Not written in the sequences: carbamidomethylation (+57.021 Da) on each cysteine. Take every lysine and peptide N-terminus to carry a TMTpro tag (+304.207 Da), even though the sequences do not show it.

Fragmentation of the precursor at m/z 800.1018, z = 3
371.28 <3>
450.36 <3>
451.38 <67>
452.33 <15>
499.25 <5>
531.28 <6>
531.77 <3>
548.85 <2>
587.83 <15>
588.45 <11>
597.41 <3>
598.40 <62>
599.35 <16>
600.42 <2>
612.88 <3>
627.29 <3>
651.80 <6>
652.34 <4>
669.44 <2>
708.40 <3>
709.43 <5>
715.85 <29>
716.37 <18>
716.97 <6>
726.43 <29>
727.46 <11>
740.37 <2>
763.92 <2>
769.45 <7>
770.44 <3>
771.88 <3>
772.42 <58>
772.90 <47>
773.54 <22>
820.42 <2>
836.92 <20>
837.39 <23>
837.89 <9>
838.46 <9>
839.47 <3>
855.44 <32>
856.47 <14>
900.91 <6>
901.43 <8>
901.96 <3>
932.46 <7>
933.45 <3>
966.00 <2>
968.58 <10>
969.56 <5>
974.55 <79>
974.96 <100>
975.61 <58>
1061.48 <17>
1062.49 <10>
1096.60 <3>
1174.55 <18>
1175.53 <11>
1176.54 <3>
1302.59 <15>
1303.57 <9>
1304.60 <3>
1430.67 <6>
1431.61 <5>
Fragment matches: y1 +K = 451.38 | y2 +F = 598.40 | y3 +Q = 726.43 | y4 +E = 855.44 | y5 +L = 968.58 | y6 +Q = 1096.60 | y6++ = 548.85 | y7++ +Q = 612.88 | y8++ +L = 669.44 | b4 = 769.45 | b5 +Y = 932.46 | b6 +E = 1061.48 | b7 +L = 1174.55 | b7++ = 587.83 | b8 +Q = 1302.59 | b8++ = 651.80 | b9 +Q = 1430.67 | b9++ = 715.85 | b10++ +L = 772.42 | b11++ +E = 836.92 | b12++ +Q = 900.91 | b13++ +F = 974.96 | y3-H2O = 708.40 | y3-NH3 = 709.43 | y2 isotope = 599.35 | y3 isotope = 727.46 | b4 isotope = 770.44 | y4 isotope = 856.47 | b5 isotope = 933.45 | y5 isotope = 969.56 | b6 isotope = 1062.49 | b7 isotope = 1175.53 | b8 isotope = 1303.57 | b9 isotope = 1431.61
Possible sequences:
1. FSTEYELQQLEQFK [near certain]
Modified residues: only the fixed ones
Formula: C98[13C]14H170N20[15N]4O33
Calculated monoisotopic mass: 2397.2713 Da
Error: +5.1 ppm
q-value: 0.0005
Protein: Aminopeptidase (ANPEP, F6VKN1)
Residues: 908-921
Observed mass: 2397.284 Da
Order taken from the database: F1-E4

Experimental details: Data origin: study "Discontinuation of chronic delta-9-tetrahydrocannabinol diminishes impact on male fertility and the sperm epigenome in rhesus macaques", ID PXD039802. The sample comes from Macaca mulatta. Sample conditions: run type: fraction series; material: seminal fluid; mixed conditions: pre-THC, moderate THC, heavy THC and post-discontinuation samples plus pooled reference. Digestion of the proteins employed trypsin. Which instrument? Orbitrap Fusion. Fragment tolerance: 0.5 m/z.